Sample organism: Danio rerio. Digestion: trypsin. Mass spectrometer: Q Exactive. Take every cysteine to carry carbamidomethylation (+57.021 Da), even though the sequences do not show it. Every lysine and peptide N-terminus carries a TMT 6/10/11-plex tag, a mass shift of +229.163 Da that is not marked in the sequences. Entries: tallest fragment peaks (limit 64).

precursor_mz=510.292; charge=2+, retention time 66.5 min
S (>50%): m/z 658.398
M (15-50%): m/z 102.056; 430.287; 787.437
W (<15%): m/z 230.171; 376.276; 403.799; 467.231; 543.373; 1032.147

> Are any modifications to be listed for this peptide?
Nope.

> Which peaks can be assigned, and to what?
430.287 (b2+ +LS); 543.373 (b3+ +L); 658.398 (b4+ +D); 787.437 (b5+ +E); 102.056 (y1-H2O+); 230.171 (tag ion)

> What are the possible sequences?
LSLDELT (95%)